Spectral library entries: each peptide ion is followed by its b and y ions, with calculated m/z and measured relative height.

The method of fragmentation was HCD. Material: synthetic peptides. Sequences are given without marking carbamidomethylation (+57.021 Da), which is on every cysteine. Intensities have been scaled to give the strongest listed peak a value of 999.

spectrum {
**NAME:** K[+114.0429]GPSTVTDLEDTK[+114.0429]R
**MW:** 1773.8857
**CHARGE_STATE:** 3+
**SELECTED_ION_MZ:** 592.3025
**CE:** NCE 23
           m/z    intensidade     atribuição
       175.119            100             y1
       300.167            130             b2
       317.169             40          y4^2+
       342.687             40          b6^2+
       381.691            110          y5^2+
       393.211            120          b7^2+
       417.257             80             y2
       438.233            260          y6^2+
       450.725            380          b8^2+
       484.251             30             b4
       495.746            180          y7^2+
       507.267            240          b9^2+
       518.305            220             y3
       546.270            330          y8^2+
       571.788            220         b10^2+
       585.299            220             b5
       629.302            120         b11^2+
       633.331            839             y4
       679.825             60         b12^2+
       684.367            390             b6
       738.370            320         y12^2+
       762.374            999             y5
       766.881            100         y13^2+
       785.415            170             b7
       800.894            100         b13^2+
       875.458            250             y6
       900.442            689             b8
       990.485            280             y7
      1013.526            110             b9
      1091.533            190             y8
      1142.569             40            b10
}

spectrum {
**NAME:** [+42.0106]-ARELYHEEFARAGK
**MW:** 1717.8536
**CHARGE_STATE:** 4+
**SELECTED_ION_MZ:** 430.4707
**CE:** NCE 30
           m/z    intensidade     atribuição
       147.113            130             y1
       204.134             60             y2
       251.658             20          y5^2+
       270.156             70             b2
       275.171             80             y3
       325.193            130          y6^2+
       348.846            549          y9^3+
       389.714             90          y7^2+
       399.199            380             b3
       403.200             60         y10^3+
       406.706            330          b6^2+
       431.272             60             y4
       440.895             40         y11^3+
       454.235            220          y8^2+
       471.227            240          b7^2+
       482.237            210         b11^3+
       502.310            160             y5
       505.916             90         b12^3+
       512.283            699             b4
       522.765            539          y9^2+
       524.923            330         b13^3+
       535.749            330          b8^2+
       604.296             70         y10^2+
       609.283             90          b9^2+
       649.378            270             y6
       675.346            999             b5
       778.421            150             y7
       812.405             40             b6
       907.463            130             y8
}

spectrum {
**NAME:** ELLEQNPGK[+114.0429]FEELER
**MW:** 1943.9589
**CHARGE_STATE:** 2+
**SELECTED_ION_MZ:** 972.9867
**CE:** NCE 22
           m/z    intensidade     atribuição
       175.119             80             y1
       304.162             60             y2
       356.218             80             b3
       417.246             70             y3
       485.261            130             b4
       546.288            100             y4
       609.809             40          y9^2+
       613.319            120             b5
       666.831             20         y10^2+
       675.331            110             y5
       727.362            310             b6
       730.860            110         y11^2+
       795.381            280         y12^2+
       822.399            330             y6
       851.923            300         y13^2+
       881.436             40             b8
      1064.537             40             y7
      1121.559             80             y8
      1123.574            120             b9
      1218.611            999             y9
      1270.643             30            b10
      1332.654            310            y10
      1399.685             50            b11
      1460.713            130            y11
      1528.728             40            b12
      1589.755             40            y12
      1770.854             30            b14
}

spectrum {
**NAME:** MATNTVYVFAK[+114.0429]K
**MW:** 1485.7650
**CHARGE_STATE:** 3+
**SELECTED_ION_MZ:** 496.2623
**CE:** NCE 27
           m/z    intensidade     atribuição
       147.113            120             y1
       203.085             60             b2
       304.133             20             b3
       304.182             90          y4^2+
       353.716             80          y5^2+
       389.251            170             y2
       418.175             40             b4
       435.248             60          y6^2+
       460.288            320             y3
       519.223            280             b5
       607.356            999             y4
       618.292            210             b6
       678.370             40         y11^2+
       706.425            360             y5
       781.355             90             b7
       869.488            699             y6
       880.423             20             b8
       968.556             50             y7
      1069.604             30             y8
}

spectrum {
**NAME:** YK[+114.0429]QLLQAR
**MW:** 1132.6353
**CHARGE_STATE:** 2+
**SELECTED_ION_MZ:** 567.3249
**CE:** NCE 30
           m/z    intensidade     atribuição
       175.119             60             y1
       246.156             90             y2
       374.215            160             y3
       406.208            120             b2
       485.793            190          y7^2+
       487.299            220             y4
       534.267            100             b3
       600.383            320             y5
       647.351             30             b4
       728.441            999             y6
       760.435             30             b5
       970.579             70             y7
}

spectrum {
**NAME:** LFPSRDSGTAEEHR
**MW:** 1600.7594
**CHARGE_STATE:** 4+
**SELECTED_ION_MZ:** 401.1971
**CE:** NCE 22
           m/z    intensidade     atribuição
       175.119             20             y1
       261.160             60             b2
       285.635             10          y4^2+
       312.178             30             y2
       321.154             30          y5^2+
       371.678             10          y6^2+
       402.206             20          b7^2+
       415.525             10         y11^3+
       441.220             50             y3
       447.876            999         y12^3+
       496.899             60         y13^3+
       570.263             60             y4
       622.784             40         y11^2+
       641.300             40             y5
       671.311             20         y12^2+
}

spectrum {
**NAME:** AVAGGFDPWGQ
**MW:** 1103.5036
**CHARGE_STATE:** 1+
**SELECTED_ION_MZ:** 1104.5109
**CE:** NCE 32
           m/z    intensidade     atribuição
       147.076             50             y1
       171.113             80             b2
       204.098             40             y2
       242.150             30             b3
       299.171             20             b4
       356.193             30             b5
       390.177            190             y3
       487.230            999             y4
       503.261             40             b6
       602.257            150             y5
       618.288            100             b7
       715.341             20             b8
       863.368             20             y8
       901.420             40             b9
       934.405             20             y9
       958.442             50            b10
}

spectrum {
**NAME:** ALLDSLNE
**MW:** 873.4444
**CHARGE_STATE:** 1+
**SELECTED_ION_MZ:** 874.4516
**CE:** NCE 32
           m/z    intensidade     atribuição
       148.060             40             y1
       185.128            999             b2
       262.103            779             y2
       298.213            400             b3
       375.187            100             y3
       413.239            450             b4
       462.219             60             y4
       500.271            839             b5
       613.356            120             b6
       690.330             40             y6
       727.398             50             b7
}

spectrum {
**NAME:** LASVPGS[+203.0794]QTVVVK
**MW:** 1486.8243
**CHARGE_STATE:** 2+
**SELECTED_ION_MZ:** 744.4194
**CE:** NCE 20
           m/z    intensidade     atribuição
       147.113             30             y1
       185.128             80             b2
       246.181             40             y2
       272.160            120             b3
       345.250             40             y3
       371.229            480             b4
       559.309            450          y9^2+
       608.843            100         y10^2+
       652.359             80         y11^2+
       687.877             10         y12^2+
      1020.557             20             y8
      1117.610            999             y9
      1216.678             20            y10
      1303.710             20            y11
}

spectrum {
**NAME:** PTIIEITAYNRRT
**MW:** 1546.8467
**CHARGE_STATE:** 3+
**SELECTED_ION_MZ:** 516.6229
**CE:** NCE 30
           m/z    intensidade     atribuição
       120.066             60             y1
       199.108            190             b2
       312.192             50             b3
       441.233             20          y7^2+
       497.775            110          y8^2+
       562.296            250          y9^2+
       618.838            639         y10^2+
       675.380            989         y11^2+
       725.904            999         y12^2+
}